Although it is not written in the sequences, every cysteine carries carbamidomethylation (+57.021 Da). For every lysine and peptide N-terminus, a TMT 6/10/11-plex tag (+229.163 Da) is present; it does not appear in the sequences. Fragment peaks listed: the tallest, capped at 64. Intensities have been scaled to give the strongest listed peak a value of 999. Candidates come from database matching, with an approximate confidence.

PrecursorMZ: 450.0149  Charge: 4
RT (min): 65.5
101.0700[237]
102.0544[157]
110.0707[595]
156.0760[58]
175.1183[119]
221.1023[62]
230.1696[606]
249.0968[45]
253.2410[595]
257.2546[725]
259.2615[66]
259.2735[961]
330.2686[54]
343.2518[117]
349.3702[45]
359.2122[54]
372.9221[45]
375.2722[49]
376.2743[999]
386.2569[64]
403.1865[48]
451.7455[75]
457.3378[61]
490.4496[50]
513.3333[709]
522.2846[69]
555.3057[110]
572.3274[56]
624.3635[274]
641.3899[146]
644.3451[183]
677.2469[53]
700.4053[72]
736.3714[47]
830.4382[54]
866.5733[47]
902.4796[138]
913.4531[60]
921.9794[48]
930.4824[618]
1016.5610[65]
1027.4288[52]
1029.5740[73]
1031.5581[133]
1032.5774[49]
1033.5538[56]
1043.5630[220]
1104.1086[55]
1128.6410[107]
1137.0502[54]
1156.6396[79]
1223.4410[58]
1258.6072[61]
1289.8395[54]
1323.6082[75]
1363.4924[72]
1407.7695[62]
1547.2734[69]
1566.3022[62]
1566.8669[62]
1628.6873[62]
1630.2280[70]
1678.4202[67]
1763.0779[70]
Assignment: RADTQELLQHK
Certainty: high, 99%
PTMs: only the fixed ones
Elemental formula: C72[13C]8H135N21[15N]2O23
Calculated monoisotopic mass: 1796.0310 Da
Precursor error: -0.3 ppm
Share of listed intensity explained: 49%
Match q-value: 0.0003
Source protein: non-specific serine/threonine protein kinase (MGAL_10B094102, A0A8B6HFZ0)
Observed mass: 1796.030 Da
Annotated peaks: 101.0700: imm. Q, 102.0544: imm. E, 110.0707: imm. H, 230.1696: whole tag, 376.2743: y1, 513.3333: y2, 522.2846: b7++, 555.3057: b3-NH3, 572.3274: b3, 624.3635: y3-NH3, 641.3899: y3, 902.4796: a6, 913.4531: b6-NH3, 930.4824: b6, 1043.5630: b7, 1156.6396: b8

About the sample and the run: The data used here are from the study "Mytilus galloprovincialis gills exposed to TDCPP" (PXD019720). The origin of the sample is Mytilus galloprovincialis. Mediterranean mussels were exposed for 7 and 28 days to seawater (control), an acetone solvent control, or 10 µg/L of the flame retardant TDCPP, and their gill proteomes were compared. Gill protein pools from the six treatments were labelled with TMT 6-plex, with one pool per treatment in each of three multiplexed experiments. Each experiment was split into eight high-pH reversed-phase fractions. Proteins were digested with trypsin. Measurements were performed with LTQ Orbitrap Elite as the instrument.